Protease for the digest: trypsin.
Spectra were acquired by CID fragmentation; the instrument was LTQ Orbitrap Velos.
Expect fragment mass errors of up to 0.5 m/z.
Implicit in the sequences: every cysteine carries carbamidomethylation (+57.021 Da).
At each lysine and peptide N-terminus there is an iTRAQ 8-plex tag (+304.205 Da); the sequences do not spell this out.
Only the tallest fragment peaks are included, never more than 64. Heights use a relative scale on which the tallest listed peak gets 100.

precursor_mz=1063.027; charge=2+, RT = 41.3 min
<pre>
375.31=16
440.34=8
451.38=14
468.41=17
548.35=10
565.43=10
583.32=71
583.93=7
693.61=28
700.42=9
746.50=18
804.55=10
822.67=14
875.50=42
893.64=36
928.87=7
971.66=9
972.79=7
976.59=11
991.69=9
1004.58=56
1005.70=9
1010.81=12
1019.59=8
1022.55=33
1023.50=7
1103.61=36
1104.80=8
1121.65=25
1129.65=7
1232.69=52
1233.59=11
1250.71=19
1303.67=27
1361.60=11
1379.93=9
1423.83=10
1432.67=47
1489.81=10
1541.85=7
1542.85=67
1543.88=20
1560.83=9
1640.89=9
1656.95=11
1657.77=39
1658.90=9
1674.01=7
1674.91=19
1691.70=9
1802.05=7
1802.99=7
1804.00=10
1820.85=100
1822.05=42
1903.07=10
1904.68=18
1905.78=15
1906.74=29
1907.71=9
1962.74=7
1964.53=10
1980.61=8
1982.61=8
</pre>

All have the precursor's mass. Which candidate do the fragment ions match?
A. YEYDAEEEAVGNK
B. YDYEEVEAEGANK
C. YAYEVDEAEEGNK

(B)
b and y ions with a match: 8 for A, 23 for B and 7 for C.

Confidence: 99%
Ion assignments:
a1+ 440.34
y1+ 451.38
b1+ 468.41
y2-NH3+ 548.35
y2+ 565.43
b2+ 583.32
y4+ 693.61
b3+ 746.50
y5-H2O+ 804.55
y5+ 822.67
b4+ 875.50
y6+ 893.64
a5+ 976.59
b5+ 1004.58
b5+ isotope 1005.70
y7+ 1022.55
y7+ isotope 1023.50
b6+ 1103.61
b6+ isotope 1104.80
y8+ 1121.65
b7+ 1232.69
b7+ isotope 1233.59
y9+ 1250.71
b8+ 1303.67
y10+ 1379.93
b9+ 1432.67
b10+ 1489.81
y11+ 1542.85
y11+ isotope 1543.88
b11+ 1560.83
y12-NH3+ 1640.89
y12+ 1657.77
y12+ isotope 1658.90
b12+ 1674.91